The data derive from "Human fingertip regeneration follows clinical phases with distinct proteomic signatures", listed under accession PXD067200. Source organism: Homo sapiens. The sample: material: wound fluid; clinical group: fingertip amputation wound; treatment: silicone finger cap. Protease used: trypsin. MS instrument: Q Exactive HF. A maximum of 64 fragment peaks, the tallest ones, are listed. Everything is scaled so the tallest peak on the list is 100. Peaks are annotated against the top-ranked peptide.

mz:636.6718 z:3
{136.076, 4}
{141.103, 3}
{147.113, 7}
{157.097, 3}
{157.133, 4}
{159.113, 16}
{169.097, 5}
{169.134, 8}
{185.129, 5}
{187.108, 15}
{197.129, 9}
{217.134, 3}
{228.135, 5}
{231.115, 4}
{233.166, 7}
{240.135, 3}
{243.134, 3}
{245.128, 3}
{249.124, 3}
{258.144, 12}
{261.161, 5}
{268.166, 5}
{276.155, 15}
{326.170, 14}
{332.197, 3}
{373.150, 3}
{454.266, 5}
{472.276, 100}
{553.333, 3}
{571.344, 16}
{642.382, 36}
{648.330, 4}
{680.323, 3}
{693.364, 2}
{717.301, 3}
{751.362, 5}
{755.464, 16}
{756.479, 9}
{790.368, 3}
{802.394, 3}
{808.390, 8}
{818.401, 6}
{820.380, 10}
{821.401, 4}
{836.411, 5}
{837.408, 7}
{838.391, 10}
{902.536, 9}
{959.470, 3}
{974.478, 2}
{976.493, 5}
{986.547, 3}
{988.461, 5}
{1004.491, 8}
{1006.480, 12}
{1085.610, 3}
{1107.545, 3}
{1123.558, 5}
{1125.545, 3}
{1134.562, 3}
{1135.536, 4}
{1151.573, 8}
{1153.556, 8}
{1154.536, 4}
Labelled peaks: 147.113: y1, 276.155: y2, 472.276: y4, 571.344: y5, 642.382: y6, 755.464: y7, 902.536: y8, 187.108: b2, 680.323: b6, 751.362: b7, 838.391: b8, 1006.480: b10, 1153.556: b11, 258.144: y2-H2O, 454.266: y4-H2O, 553.333: y5-H2O, 169.097: b2-H2O, 268.166: b3-H2O, 820.380: b8-H2O, 988.461: b10-H2O, 1135.536: b11-H2O, 159.113: a2, 157.133: int(LA-CO), 169.134: int(VP-CO), 185.129: int(LA), 197.129: int(VP), 228.135: int(VQ), 233.166: int(FL-CO), 261.161: int(FL), 326.170: int(PVE), 332.197: int(AFL)
Interpretation: VSVQLEASPAFLAVPVEK + an aluminium ion in place of three protons (+23.958 Da) (site open) - fairly high, 90%
Organism: Homo sapiens
Observed mass: 1906.994 Da